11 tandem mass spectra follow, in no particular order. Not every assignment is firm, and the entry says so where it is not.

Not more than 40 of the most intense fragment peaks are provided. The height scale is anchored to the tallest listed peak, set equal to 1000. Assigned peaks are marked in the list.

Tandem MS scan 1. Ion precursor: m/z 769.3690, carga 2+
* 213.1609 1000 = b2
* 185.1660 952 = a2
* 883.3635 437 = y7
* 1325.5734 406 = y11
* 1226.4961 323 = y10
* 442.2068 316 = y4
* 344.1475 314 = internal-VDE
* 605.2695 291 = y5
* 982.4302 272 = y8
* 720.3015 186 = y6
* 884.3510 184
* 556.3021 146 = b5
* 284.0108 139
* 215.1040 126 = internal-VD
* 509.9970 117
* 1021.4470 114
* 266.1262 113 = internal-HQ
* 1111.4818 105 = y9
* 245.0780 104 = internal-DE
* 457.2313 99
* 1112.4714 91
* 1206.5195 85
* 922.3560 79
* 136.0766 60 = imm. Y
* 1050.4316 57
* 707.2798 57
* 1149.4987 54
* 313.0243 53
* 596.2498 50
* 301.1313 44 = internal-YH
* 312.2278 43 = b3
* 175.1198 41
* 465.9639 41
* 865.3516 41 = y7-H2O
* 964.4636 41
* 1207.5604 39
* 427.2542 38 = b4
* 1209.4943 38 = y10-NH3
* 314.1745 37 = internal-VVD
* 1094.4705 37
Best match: IVVDEVYDYHQGT 99%
Chemical formula: C69H100N16O24
Bond coverage: 8 of 12
Species: Homo sapiens
Precursor neutral mass: 1536.723 Da

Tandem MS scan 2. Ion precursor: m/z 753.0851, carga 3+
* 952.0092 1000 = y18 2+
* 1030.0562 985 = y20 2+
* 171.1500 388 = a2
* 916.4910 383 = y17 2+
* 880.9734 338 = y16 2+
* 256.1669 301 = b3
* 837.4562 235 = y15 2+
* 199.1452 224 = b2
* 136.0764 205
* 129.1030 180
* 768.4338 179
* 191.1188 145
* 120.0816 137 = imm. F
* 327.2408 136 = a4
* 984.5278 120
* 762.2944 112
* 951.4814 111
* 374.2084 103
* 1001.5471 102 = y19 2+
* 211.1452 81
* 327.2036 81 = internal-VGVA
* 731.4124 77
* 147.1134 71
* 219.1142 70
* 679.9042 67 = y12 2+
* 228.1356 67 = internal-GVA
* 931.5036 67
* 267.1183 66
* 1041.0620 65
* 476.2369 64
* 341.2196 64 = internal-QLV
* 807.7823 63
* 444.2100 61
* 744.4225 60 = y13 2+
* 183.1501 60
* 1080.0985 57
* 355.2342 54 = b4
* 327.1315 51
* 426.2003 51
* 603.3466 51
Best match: VVGVAASGEEIATRPFQLVTGR 90%
Chemical formula: C99H165N29O31
Bond coverage: 8 of 21
Species: Homo sapiens
Precursor neutral mass: 2256.233 Da

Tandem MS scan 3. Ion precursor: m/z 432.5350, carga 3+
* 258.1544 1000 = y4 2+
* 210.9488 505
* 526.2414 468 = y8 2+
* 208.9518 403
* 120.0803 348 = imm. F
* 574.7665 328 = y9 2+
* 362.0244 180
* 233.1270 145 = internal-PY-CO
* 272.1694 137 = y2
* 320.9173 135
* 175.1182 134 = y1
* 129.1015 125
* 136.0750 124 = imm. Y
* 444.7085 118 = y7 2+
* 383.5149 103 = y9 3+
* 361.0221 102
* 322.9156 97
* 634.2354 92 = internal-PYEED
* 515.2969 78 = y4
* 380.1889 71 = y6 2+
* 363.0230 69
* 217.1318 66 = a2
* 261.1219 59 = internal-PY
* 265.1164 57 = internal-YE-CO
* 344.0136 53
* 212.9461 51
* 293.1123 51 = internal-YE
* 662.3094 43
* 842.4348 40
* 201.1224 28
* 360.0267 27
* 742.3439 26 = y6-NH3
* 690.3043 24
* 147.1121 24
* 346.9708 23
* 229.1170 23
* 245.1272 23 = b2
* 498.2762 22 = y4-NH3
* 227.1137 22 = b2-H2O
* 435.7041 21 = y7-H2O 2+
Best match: FPYEEDSRPR 99%
Chemical formula: C57H82N16O19
Bond coverage: 7 of 9
Species: Homo sapiens
Precursor neutral mass: 1294.583 Da

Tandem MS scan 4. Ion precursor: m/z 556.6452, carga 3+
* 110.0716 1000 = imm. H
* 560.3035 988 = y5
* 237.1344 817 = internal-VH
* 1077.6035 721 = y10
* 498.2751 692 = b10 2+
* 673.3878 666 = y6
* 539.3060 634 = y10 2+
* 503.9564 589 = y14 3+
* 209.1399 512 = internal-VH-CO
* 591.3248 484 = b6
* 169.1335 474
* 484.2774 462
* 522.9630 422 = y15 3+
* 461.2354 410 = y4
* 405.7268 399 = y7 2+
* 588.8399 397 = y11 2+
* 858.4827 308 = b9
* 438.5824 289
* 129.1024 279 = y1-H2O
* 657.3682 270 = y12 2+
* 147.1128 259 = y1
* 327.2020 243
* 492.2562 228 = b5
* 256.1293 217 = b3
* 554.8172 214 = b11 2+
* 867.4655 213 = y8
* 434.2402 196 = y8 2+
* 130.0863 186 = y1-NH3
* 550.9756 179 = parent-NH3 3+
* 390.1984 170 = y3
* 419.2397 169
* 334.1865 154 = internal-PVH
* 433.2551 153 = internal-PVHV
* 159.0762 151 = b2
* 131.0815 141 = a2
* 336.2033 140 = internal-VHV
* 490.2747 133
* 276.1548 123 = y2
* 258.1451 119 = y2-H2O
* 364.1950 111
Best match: TGPVHVPLGHIVANEK 99%
Chemical formula: C75H122N22O21
Bond coverage: 14 of 15
Species: Homo sapiens
Precursor neutral mass: 1666.914 Da

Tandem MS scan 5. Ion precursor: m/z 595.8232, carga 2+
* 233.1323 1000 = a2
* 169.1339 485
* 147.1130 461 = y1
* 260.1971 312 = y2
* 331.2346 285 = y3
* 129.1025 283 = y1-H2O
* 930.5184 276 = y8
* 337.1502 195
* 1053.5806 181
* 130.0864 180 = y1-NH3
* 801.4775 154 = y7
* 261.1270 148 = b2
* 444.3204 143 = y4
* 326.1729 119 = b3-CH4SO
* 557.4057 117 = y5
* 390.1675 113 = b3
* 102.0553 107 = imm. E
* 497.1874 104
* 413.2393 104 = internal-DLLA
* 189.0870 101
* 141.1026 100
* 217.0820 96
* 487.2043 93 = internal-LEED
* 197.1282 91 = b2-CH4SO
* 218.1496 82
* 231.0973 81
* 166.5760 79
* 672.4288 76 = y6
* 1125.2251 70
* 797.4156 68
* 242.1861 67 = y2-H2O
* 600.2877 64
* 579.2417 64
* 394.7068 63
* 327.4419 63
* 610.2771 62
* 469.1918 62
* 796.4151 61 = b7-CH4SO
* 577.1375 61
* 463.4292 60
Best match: M[Oxidation]LEEDLLALK 99%
Chemical formula: C52H91N11O18S
Bond coverage: 8 of 9
Species: Homo sapiens
Precursor neutral mass: 1189.632 Da

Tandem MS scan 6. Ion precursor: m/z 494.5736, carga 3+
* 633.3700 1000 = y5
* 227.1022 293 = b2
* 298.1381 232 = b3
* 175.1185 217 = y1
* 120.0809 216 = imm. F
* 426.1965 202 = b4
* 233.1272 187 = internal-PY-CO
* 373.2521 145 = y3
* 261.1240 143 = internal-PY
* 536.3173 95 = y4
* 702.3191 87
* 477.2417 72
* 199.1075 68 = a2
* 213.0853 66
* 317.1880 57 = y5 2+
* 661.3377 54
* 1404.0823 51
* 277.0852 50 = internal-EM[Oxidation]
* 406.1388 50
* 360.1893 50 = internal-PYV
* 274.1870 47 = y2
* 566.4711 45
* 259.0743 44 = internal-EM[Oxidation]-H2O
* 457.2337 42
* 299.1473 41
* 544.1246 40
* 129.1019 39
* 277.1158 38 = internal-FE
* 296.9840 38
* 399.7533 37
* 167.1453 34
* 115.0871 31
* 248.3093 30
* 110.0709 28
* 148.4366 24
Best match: PEAQFEM[Oxidation]PYVVR 99%
Chemical formula: C67H100N16O20S
Bond coverage: 8 of 11
Species: Homo sapiens
Precursor neutral mass: 1480.699 Da

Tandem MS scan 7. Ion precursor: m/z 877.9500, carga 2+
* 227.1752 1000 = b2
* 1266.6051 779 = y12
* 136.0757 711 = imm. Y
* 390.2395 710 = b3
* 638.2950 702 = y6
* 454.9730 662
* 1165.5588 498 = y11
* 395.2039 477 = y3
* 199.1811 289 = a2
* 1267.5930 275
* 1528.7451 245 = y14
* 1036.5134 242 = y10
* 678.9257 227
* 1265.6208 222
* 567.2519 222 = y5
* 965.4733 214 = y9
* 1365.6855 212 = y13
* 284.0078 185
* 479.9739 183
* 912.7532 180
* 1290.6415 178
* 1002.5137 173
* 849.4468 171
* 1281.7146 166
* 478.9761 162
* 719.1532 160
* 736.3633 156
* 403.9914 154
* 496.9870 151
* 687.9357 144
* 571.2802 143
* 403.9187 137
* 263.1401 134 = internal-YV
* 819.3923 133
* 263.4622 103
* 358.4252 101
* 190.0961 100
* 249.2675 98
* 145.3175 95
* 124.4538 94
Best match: ILYVTEADLVAGN[Deamidated]GYR 99%
Chemical formula: C79H123N19O26
Bond coverage: 9 of 15
Species: Homo sapiens
Precursor neutral mass: 1753.885 Da

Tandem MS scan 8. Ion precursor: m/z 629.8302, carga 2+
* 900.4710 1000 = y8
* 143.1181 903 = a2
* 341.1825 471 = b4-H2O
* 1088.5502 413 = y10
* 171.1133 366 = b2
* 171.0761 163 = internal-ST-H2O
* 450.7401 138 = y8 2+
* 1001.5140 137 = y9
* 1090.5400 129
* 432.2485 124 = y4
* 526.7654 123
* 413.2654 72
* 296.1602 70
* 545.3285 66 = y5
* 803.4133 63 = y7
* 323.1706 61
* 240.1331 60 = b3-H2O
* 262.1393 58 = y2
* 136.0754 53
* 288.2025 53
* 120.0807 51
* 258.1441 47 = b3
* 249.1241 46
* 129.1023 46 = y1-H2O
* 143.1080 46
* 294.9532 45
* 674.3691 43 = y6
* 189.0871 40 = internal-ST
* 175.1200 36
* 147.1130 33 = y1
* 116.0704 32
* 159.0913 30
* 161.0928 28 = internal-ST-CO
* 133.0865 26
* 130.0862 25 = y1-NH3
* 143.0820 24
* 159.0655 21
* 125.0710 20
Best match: GISTPEELGLDK 99%
Chemical formula: C54H91N13O21
Bond coverage: 9 of 11
Species: Homo sapiens
Precursor neutral mass: 1257.646 Da

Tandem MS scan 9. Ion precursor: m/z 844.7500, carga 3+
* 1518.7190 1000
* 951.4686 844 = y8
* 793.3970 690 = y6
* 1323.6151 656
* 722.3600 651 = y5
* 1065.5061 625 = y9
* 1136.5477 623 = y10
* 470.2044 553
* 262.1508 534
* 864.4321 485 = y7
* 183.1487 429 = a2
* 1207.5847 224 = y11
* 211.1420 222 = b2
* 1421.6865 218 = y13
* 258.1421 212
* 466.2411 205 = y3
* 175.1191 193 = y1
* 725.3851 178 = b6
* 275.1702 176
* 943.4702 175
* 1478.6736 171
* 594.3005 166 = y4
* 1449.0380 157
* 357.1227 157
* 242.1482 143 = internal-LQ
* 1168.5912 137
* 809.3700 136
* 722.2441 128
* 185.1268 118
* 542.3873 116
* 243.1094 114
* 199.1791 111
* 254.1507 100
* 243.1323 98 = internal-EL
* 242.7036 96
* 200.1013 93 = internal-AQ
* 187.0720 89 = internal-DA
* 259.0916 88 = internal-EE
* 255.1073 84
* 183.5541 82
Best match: PLQKEELQ[Deamidated]SGVDAANSAAQQYQR 65% or PLQKEELQSGVDAANSAAQQYQR with an M+1 precursor 30%
The 1 Da shift has two readings: isotope or deamidation.
Species: Homo sapiens
Precursor neutral mass: 2531.228 Da

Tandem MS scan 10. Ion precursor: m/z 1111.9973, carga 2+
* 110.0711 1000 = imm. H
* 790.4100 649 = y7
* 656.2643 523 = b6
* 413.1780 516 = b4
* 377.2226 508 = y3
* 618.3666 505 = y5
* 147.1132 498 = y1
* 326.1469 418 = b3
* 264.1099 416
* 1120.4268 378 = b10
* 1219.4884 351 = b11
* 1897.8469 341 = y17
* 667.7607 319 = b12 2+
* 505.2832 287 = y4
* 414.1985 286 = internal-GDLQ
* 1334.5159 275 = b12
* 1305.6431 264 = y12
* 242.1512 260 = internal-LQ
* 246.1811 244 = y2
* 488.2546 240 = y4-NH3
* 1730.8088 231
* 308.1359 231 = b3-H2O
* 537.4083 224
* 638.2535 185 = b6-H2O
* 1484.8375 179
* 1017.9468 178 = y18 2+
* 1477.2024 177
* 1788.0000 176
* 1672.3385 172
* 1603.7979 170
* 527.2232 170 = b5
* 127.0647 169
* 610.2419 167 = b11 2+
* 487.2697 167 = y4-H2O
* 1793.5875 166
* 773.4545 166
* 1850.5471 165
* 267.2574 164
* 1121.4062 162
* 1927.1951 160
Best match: STHSNEFDSDVDVGDLQMVK 99%
Chemical formula: C92H143N25O37S
Bond coverage: 15 of 19
Species: Homo sapiens
Precursor neutral mass: 2221.980 Da

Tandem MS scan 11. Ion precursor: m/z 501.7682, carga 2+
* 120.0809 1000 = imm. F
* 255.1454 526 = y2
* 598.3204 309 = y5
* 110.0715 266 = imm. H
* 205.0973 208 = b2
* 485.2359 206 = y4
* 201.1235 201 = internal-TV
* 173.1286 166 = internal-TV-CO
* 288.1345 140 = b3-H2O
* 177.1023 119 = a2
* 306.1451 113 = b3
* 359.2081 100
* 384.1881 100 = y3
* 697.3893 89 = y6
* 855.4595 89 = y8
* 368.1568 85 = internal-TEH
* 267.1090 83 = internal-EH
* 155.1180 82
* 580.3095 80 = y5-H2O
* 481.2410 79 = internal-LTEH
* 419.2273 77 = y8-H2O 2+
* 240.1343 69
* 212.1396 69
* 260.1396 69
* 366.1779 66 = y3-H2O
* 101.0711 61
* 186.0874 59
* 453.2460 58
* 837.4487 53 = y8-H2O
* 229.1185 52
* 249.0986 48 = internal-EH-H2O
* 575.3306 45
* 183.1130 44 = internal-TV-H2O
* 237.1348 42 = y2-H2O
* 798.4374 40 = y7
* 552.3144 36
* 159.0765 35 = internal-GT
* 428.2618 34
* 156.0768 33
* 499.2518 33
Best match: FGTVLTEHV 99%
Chemical formula: C46H71N11O14
Bond coverage: 7 of 8
Species: Homo sapiens
Precursor neutral mass: 1001.522 Da

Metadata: The specimen is from Homo sapiens. Tandem mass spectra were obtained by HCD.